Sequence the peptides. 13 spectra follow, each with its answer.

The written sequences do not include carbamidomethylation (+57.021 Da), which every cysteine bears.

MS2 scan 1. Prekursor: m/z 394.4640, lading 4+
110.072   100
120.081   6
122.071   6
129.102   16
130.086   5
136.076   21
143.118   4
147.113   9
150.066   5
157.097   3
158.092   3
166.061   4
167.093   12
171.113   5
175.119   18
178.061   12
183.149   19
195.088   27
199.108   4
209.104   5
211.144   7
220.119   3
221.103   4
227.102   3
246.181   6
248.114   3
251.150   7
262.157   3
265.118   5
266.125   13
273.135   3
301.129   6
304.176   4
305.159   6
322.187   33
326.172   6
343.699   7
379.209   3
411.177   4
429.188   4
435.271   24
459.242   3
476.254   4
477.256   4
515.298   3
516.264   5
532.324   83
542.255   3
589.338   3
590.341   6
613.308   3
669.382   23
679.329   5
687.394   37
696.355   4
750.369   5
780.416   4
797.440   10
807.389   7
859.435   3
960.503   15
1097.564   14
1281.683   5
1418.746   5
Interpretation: VGHALHYQHPIFR, 99%
Share of listed intensity explained: 72%
Labelled peaks: imm(H) = 110.072, imm(F) = 120.081, a2 = 129.102, imm(Y) = 136.076, b2 = 157.097, y1-NH3 = 158.092, int GH-CO = 167.093, y1 = 175.119, int PI-CO = 183.149, int GH = 195.088, int HA = 209.104, int PI = 211.144, int LH = 251.150, int QH = 266.125, int HY-CO = 273.135, int HY = 301.129, y2-H2O = 304.176, y2-NH3 = 305.159, y2 = 322.187, int GHAL = 379.209, int HYQ = 429.188, y3 = 435.271, y4-NH3 = 515.298, y4 = 532.324, y5 = 669.382, y6-NH3 = 780.416, y6 = 797.440, y7 = 960.503, y8 = 1097.564, y10 = 1281.683, y11 = 1418.746

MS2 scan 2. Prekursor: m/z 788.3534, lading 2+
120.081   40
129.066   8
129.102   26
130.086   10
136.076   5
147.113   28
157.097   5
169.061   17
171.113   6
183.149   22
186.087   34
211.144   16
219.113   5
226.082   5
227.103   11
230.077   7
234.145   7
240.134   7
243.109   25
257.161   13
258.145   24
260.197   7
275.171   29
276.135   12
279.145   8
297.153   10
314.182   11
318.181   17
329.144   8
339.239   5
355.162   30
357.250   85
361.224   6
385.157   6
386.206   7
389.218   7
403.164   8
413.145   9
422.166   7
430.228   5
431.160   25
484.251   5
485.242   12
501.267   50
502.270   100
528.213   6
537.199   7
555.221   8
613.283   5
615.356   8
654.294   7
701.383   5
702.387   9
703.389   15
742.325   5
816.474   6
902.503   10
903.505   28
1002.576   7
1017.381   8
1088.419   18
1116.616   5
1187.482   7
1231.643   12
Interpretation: LGFAVACDESYESK, 99%
Share of listed intensity explained: 20% | Taxon: Spodoptera frugiperda
Labelled peaks: imm(F) = 120.081, y1-H2O = 129.102, y1-NH3 = 130.086, imm(Y) = 136.076, y1 = 147.113, b2 = 171.113, y2 = 234.145, b3 = 318.181, a4 = 361.224, b4 = 389.218, y5 = 613.283, y6 = 742.325, y8 = 1017.381, y9 = 1088.419, y10 = 1187.482

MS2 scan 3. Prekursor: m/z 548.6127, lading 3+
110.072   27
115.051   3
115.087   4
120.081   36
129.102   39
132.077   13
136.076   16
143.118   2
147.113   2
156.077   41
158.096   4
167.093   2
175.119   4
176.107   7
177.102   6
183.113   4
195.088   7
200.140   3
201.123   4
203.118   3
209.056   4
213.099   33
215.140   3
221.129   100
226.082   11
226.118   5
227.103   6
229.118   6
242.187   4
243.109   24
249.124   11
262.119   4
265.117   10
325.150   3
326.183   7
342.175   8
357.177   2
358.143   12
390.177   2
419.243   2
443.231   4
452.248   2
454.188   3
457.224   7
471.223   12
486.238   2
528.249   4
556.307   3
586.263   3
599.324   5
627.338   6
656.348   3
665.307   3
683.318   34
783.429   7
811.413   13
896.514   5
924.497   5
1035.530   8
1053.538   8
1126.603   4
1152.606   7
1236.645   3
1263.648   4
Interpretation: YEPQTELGVAHMLR, 90%
Share of listed intensity explained: 14%
Labelled peaks: imm(H) = 110.072, imm(Y) = 136.076, y1 = 175.119, a2 = 265.117, y3 = 419.243, y4 = 556.307, y5 = 627.338, y7 = 783.429, y8 = 896.514, y10 = 1126.603, y11-H2O = 1236.645

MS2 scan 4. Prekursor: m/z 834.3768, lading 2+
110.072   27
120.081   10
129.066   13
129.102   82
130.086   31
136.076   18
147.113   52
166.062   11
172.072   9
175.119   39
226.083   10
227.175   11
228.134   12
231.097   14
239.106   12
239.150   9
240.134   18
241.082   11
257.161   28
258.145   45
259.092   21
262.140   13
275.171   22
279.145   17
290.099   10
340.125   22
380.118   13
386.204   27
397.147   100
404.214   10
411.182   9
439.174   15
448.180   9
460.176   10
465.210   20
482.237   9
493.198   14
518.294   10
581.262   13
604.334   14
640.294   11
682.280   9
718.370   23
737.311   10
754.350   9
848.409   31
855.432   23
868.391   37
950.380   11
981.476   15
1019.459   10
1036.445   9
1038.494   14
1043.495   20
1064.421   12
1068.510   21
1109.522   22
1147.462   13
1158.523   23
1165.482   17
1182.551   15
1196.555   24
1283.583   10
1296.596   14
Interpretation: (-17.03)-QNNGLDGMHNTVEQK, 99%
Share of listed intensity explained: 50%
Labelled peaks: imm(H) = 110.072, y1-H2O = 129.102, y1-NH3 = 130.086, y1 = 147.113, int NG = 172.072, b2 = 226.083, y2-H2O = 257.161, y2-NH3 = 258.145, y2 = 275.171, b3 = 340.125, b4-NH3 = 380.118, y3-H2O = 386.204, b4 = 397.147, y3 = 404.214, y5 = 604.334, b7 = 682.280, y6 = 718.370, y7 = 855.432, b9 = 950.380, y9 = 1043.495, b10 = 1064.421, b11-H2O = 1147.462, y10 = 1158.523

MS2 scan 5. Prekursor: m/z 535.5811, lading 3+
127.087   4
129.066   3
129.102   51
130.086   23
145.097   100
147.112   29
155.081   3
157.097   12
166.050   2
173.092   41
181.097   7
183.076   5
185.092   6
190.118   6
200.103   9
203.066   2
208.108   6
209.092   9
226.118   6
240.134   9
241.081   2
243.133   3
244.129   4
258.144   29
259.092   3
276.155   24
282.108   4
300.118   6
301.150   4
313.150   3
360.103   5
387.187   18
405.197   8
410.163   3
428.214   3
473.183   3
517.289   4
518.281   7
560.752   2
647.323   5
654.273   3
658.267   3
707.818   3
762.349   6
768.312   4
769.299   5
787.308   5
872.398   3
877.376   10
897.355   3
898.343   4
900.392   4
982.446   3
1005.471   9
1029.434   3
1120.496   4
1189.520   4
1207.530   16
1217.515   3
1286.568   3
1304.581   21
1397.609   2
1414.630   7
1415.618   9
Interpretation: TAQPSDKDDEIEEK, 99%
Share of listed intensity explained: 84%
Labelled peaks: y1-H2O = 129.102, y1-NH3 = 130.086, a2 = 145.097, y1 = 147.112, b2-H2O = 155.081, int PS-CO = 157.097, b2 = 173.092, int PS = 185.092, int AQ = 200.103, int SD = 203.066, int QP = 226.118, int EE-H2O = 241.081, int EI = 243.133, int DK = 244.129, y2-H2O = 258.144, int EE = 259.092, y2 = 276.155, int PSD-H2O = 282.108, int PSD = 300.118, b3 = 301.150, int QPS = 313.150, int DDE = 360.103, y3-H2O = 387.187, y3 = 405.197, int PSDK = 428.214, int DDEI = 473.183, y4 = 518.281, y9++ = 560.752, y5 = 647.323, int PSDKDD = 658.267, y12-H2O++ = 707.818, y6 = 762.349, y7 = 877.376, y8 = 1005.471, y9 = 1120.496, y10-H2O = 1189.520, y10 = 1207.530, y11-H2O = 1286.568, y11 = 1304.581, y12-H2O = 1414.630, y12-NH3 = 1415.618

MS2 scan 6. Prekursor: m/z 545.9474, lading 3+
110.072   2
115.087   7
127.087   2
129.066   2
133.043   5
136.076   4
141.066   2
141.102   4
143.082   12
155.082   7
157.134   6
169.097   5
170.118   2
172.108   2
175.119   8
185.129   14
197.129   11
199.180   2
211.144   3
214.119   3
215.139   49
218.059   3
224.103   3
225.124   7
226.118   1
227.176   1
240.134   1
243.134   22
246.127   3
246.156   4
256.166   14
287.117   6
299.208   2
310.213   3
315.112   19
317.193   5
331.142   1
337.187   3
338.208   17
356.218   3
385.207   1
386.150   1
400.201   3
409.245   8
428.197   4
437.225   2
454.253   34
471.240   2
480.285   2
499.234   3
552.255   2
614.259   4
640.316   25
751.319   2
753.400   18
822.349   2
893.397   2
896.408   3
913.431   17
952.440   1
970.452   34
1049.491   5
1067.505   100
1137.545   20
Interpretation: ELLAAAPGCLADHAAR, 99%
Share of listed intensity explained: 86%
Labelled peaks: imm(H) = 110.072, int AA-CO = 115.087, int PG-CO = 127.087, imm(C(cam)) = 133.043, int AP-CO = 141.102, int AA = 143.082, int PG = 155.082, int LA-CO = 157.134, int AP = 169.097, y1 = 175.119, int LA = 185.129, int LL-CO = 199.180, int AAA = 214.119, a2 = 215.139, int GC = 218.059, b2-H2O = 225.124, int APG = 226.118, int LL = 227.176, int AAP = 240.134, b2 = 243.134, y2 = 246.156, int LAA = 256.166, int PGC = 315.112, y3 = 317.193, int GCL = 331.142, b3-H2O = 338.208, b3 = 356.218, int APGC = 386.150, b4-H2O = 409.245, int PGCL = 428.197, y4-NH3 = 437.225, y4 = 454.253, b5-H2O = 480.285, int PGCLA = 499.234, y5-NH3 = 552.255, int PGCLAD = 614.259, y6 = 640.316, y7 = 753.400, y8-NH3 = 896.408, y8 = 913.431, y9-H2O = 952.440, y9 = 970.452, y10-H2O = 1049.491, y10 = 1067.505

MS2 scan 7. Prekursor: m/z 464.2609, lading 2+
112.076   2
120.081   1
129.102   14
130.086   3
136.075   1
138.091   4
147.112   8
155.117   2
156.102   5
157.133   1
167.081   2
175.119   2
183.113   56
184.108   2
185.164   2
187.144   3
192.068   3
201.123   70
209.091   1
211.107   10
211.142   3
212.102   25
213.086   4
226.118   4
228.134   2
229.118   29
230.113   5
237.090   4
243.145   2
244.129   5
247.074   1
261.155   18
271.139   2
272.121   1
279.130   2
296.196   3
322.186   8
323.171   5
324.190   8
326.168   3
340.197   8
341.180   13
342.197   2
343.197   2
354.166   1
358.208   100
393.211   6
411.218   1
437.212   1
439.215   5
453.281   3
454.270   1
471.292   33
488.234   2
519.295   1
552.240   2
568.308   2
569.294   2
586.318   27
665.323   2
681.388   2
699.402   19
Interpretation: EVLDLPNK, 99%
Share of listed intensity explained: 74%
Labelled peaks: y1-H2O = 129.102, y1-NH3 = 130.086, y1 = 147.112, int PN-CO = 184.108, a2 = 201.123, b2-H2O = 211.107, int LP = 211.142, int PN = 212.102, b2 = 229.118, y2-H2O = 243.145, y2-NH3 = 244.129, y2 = 261.155, b3-H2O = 324.190, int DLP = 326.168, y3-H2O = 340.197, y3-NH3 = 341.180, y3 = 358.208, b4-H2O = 439.215, y4-H2O = 453.281, y4 = 471.292, y5-H2O = 568.308, y5-NH3 = 569.294, y5 = 586.318, y6-H2O = 681.388, y6 = 699.402

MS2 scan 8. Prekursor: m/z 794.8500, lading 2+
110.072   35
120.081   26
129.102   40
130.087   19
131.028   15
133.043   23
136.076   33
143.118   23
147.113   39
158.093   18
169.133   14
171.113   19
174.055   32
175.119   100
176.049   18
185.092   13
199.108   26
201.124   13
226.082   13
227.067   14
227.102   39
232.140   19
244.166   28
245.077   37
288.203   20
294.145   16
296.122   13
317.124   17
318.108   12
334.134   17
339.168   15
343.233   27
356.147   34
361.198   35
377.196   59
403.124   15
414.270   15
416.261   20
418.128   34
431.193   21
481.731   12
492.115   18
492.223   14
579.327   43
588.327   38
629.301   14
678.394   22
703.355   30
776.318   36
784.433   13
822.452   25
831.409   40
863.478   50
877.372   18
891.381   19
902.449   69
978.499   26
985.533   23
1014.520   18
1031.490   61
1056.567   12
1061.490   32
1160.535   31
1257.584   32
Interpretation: EDSPEEAQDQVWR, 99%
Share of listed intensity explained: 32%
Labelled peaks: y1-NH3 = 158.093, y1 = 175.119, b2-H2O = 227.067, b2 = 245.077, int PEE = 356.147, y2 = 361.198, y4 = 588.327, y10++ = 629.301, y5 = 703.355, y6 = 831.409, y7 = 902.449, y8 = 1031.490, y9 = 1160.535, y10 = 1257.584

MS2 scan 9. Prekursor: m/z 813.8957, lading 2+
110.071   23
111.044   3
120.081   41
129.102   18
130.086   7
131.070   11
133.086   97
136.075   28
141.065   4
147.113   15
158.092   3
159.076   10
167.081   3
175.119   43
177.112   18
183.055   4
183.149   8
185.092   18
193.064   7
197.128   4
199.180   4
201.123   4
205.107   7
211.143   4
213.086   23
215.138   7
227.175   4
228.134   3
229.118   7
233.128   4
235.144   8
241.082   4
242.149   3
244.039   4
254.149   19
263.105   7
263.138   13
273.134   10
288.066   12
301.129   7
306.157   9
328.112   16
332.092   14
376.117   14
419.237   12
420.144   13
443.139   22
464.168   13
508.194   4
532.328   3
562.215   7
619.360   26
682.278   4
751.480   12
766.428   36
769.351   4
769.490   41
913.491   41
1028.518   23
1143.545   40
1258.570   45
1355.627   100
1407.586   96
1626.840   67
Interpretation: GTLPDDDFFSLLMR, 99%
Share of listed intensity explained: 42% | Taxon: Spodoptera frugiperda
Labelled peaks: imm(F) = 120.081, b2-H2O = 141.065, y1-NH3 = 158.092, b2 = 159.076, y1 = 175.119, b3-H2O = 254.149, y2 = 306.157, int PDD = 328.112, y3 = 419.237, int PDDD = 443.139, y4 = 532.328, y5 = 619.360, y6 = 766.428, y7 = 913.491, y8 = 1028.518, y9 = 1143.545, y10 = 1258.570, y11 = 1355.627

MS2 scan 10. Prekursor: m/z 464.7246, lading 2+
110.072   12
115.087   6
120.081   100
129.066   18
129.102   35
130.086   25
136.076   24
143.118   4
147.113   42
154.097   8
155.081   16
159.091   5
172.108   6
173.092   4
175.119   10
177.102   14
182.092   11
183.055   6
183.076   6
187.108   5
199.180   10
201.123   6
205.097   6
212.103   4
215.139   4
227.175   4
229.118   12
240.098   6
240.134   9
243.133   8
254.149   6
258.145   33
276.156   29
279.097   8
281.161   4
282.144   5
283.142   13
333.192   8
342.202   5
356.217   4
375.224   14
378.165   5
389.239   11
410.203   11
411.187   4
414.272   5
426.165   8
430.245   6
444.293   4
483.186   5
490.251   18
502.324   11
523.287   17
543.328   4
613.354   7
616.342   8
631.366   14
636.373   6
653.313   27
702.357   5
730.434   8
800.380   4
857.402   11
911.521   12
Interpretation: AGFYDVEK, 99%
Share of listed intensity explained: 58%
Labelled peaks: imm(F) = 120.081, b2 = 129.066, y1-H2O = 129.102, y1-NH3 = 130.086, imm(Y) = 136.076, y1 = 147.113, int GF-CO = 177.102, int VE-CO = 201.123, int GF = 205.097, int VE = 229.118, y2-H2O = 258.145, y2 = 276.156, int YD = 279.097, y3 = 375.224, int YDV = 378.165, int FYD = 426.165, int GFYD = 483.186, y4 = 490.251, y5 = 653.313, y6 = 800.380, y7 = 857.402

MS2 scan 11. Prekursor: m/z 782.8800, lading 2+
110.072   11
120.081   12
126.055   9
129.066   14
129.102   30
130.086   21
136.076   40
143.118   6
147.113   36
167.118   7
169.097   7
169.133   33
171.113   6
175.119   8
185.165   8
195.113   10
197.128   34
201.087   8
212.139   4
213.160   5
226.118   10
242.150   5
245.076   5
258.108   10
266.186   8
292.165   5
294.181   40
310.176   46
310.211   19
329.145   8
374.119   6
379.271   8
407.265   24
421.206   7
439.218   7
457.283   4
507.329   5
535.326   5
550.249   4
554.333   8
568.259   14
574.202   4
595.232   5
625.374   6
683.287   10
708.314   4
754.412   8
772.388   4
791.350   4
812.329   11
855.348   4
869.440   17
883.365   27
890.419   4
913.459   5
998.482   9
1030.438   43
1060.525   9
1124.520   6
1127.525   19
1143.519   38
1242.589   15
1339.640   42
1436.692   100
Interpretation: GAPPVLFAEDEEYK, 99%
Share of listed intensity explained: 81% | Taxon: Spodoptera frugiperda
Labelled peaks: imm(F) = 120.081, b2 = 129.066, y1-H2O = 129.102, y1-NH3 = 130.086, imm(Y) = 136.076, y1 = 147.113, int PP-CO = 167.118, int AP = 169.097, int PV-CO = 169.133, int VL-CO = 185.165, int PP = 195.113, int PV = 197.128, int AE = 201.087, int VL = 213.160, b3 = 226.118, int ED = 245.076, y2-H2O = 292.165, int PPV = 294.181, y2 = 310.176, int PVL = 310.211, int EDE = 374.119, int PPVL = 407.265, y3-H2O = 421.206, y3 = 439.218, int PVLF = 457.283, a6 = 507.329, b6 = 535.326, y4-H2O = 550.249, int PPVLF = 554.333, y4 = 568.259, int PPVLFA = 625.374, y5 = 683.287, y6 = 812.329, y7 = 883.365, y8 = 1030.438, y9 = 1143.519, y10 = 1242.589, y11 = 1339.640, y12 = 1436.692

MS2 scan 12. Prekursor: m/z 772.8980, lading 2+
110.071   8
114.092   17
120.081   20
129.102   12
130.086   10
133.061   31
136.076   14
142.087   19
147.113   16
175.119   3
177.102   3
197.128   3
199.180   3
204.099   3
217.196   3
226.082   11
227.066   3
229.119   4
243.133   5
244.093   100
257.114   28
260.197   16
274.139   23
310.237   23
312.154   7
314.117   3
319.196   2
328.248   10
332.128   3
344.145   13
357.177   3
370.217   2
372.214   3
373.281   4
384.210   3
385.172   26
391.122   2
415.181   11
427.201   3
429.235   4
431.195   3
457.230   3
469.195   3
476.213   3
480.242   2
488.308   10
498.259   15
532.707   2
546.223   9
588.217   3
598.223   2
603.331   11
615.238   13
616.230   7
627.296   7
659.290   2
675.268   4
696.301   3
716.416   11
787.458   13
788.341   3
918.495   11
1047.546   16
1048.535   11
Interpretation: (+42.01)-VDQIEMALDDIIK, 99%
Share of listed intensity explained: 45%
Labelled peaks: a1 = 114.092, y1-H2O = 129.102, y1-NH3 = 130.086, b1 = 142.087, y1 = 147.113, a2 = 229.119, b2 = 257.114, y2 = 260.197, int EMA-H2O = 314.117, int EMA = 332.128, int LDD = 344.145, a3 = 357.177, y3 = 373.281, b3 = 385.172, int ALDD = 415.181, int MALD = 431.195, int LDDI = 457.230, b4-H2O = 480.242, y4 = 488.308, b4 = 498.259, y5 = 603.331, b5 = 627.296, y6 = 716.416, y7 = 787.458, y8 = 918.495, y9 = 1047.546

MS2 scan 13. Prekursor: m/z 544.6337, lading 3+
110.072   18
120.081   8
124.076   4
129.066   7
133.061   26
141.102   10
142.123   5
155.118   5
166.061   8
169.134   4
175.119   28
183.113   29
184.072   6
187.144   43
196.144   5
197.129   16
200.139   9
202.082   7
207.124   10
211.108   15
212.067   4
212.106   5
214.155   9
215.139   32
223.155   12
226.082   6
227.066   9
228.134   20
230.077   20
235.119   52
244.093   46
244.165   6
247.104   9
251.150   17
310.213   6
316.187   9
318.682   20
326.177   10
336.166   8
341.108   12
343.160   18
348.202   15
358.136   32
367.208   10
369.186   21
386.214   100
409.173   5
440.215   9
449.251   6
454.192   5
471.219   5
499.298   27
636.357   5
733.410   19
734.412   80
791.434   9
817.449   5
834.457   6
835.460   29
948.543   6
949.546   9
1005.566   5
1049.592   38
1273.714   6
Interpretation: INDQITITPHIPNR, 99%
Share of listed intensity explained: 38%
Labelled peaks: imm(H) = 110.072, y1 = 175.119, a2 = 200.139, b2-NH3 = 211.108, b2 = 228.134, int TIT = 316.187, y5++ = 318.682, int TPH = 336.166, b3 = 343.160, int PHI = 348.202, int NDQ = 358.136, y6++ = 367.208, y3-NH3 = 369.186, y3 = 386.214, int ITPH = 449.251, b4-NH3 = 454.192, b4 = 471.219, y4 = 499.298, y5 = 636.357, y6 = 733.410, y7 = 834.457

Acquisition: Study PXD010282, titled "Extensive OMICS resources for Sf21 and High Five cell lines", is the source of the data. The study covers Spodoptera frugiperda and Trichoplusia ni. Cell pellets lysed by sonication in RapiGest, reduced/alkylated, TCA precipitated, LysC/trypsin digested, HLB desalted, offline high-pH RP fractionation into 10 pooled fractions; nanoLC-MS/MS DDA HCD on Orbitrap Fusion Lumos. Protease for the digest: trypsin. Processing: isotope clusters collapsed and converted to charge 1; other peaks left as measured.